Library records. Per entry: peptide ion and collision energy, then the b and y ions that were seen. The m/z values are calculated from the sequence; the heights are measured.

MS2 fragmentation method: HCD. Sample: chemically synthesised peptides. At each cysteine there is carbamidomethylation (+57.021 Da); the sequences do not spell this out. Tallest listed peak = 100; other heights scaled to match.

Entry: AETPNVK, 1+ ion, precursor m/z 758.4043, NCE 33
147.113(3%) <y1>;201.087(12%) <b2>;246.181(13%) <y2>;302.135(7%) <b3>;360.224(10%) <y3>;457.277(100%) <y4>;513.230(7%) <b5>;558.325(26%) <y5>;
612.299(11%) <b6>;687.367(2%) <y6>

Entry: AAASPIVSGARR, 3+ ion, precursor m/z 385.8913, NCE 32
143.081(45%) <b2>;175.119(40%) <y1>;214.119(8%) <b3>;273.659(4%) <y5^2>;301.151(2%) <b4>;323.193(17%) <y6^2>;331.220(1%) <y2>;379.735(18%) <y7^2>;
428.262(100%) <y8^2>;459.279(9%) <y4>;471.778(52%) <y9^2>;507.296(69%) <y10^2>;542.815(22%) <y11^2>;546.311(23%) <y5>;645.379(21%) <y6>;758.463(7%) <y7>;
855.516(4%) <y8>

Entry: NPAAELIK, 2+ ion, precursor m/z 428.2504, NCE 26
147.113(30%) <y1>;212.103(10%) <b2>;260.197(10%) <y2>;283.140(4%) <b3>;371.229(100%) <y7^2>;373.281(22%) <y3>;483.220(1%) <b5>;502.324(14%) <y4>;
573.361(27%) <y5>;596.304(3%) <b6>;644.398(35%) <y6>;741.451(9%) <y7>

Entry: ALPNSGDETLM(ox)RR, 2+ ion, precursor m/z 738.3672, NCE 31
175.119(22%) <y1>;185.128(8%) <b2>;331.220(3%) <y2>;411.219(35%) <y6^2>;468.732(4%) <y7^2>;497.243(3%) <y8^2>;540.759(4%) <y9^2>;591.340(1%) <y4>;
597.780(3%) <y10^2>;646.307(100%) <y11^2>;655.305(10%) <b7>;692.387(5%) <y5>;702.849(5%) <y12^2>;784.347(3%) <b8>;821.430(13%) <y6>;1194.553(1%) <y10>;
1291.606(4%) <y11>;1301.615(3%) <b12>

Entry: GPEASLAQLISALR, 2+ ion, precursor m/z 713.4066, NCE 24
155.081(14%) <b2>;175.119(12%) <y1>;284.124(26%) <b3>;288.203(12%) <y2>;355.161(31%) <b4>;359.240(17%) <y3>;442.193(19%) <b5>;446.272(62%) <y4>;
555.277(31%) <b6>;559.356(43%) <y5>;626.314(19%) <b7>;672.440(36%) <y6>;684.896(5%) <y13^2>;754.373(12%) <b8>;800.499(60%) <y7>;867.457(19%) <b9>;
871.536(100%) <y8>;980.541(21%) <b10>;984.620(36%) <y9>;1067.573(7%) <b11>;1071.652(48%) <y10>;1138.610(2%) <b12>;1142.689(19%) <y11>;1251.694(5%) <b13>;
1271.732(5%) <y12>

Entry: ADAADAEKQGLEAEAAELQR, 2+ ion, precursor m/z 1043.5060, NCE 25
175.119(5%) <y1>;258.108(4%) <b3>;303.178(2%) <y2>;329.146(2%) <b4>;416.262(11%) <y3>;444.173(5%) <b5>;515.210(7%) <b6>;545.304(6%) <y4>;
616.341(8%) <y5>;644.252(16%) <b7>;687.378(14%) <y6>;721.884(17%) <y13^2>;772.347(7%) <b8>;786.405(8%) <y14^2>;816.421(7%) <y7>;821.923(46%) <y15^2>;
879.437(13%) <y16^2>;887.458(18%) <y8>;900.406(23%) <b9>;914.955(7%) <y17^2>;950.474(100%) <y18^2>;957.427(2%) <b10>;1007.987(2%) <y19^2>;1016.501(17%) <y9>;
1070.511(9%) <b11>;1129.585(7%) <y10>;1186.606(42%) <y11>;1199.554(9%) <b12>;1270.591(5%) <b13>;1314.665(34%) <y12>;1399.634(7%) <b14>;1442.760(18%) <y13>;
1470.671(4%) <b15>;1541.708(2%) <b16>;1571.802(5%) <y14>;1642.839(4%) <y15>;1670.750(2%) <b17>;1757.866(2%) <y16>

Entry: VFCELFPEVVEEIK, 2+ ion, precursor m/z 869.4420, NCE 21
147.113(3%) <y1>;247.144(7%) <b2>;260.197(3%) <y2>;389.239(2%) <y3>;407.175(15%) <b3>;518.282(6%) <y4>;536.217(17%) <b4>;617.350(6%) <y5>;
649.301(38%) <b5>;716.419(2%) <y6>;746.374(38%) <y12^2>;796.370(43%) <b6>;819.908(5%) <y13^2>;845.461(2%) <y7>;942.514(100%) <y8>;1089.583(54%) <y9>;
1121.534(2%) <b9>;1202.667(14%) <y10>;1220.602(1%) <b10>;1331.709(10%) <y11>;1491.740(6%) <y12>

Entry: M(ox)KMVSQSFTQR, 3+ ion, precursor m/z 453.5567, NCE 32
175.119(30%) <y1>;202.616(3%) <y3^2>;276.138(17%) <b2>;297.143(3%) <b5^2>;303.178(23%) <y2>;404.225(100%) <y3>;407.178(28%) <b3>;506.247(22%) <b4>;
542.266(1%) <y9^2>;551.294(65%) <y4>;593.279(11%) <b5>;638.326(95%) <y5>;721.337(3%) <b6>;766.384(7%) <y6>;808.369(3%) <b7>;853.416(2%) <y7>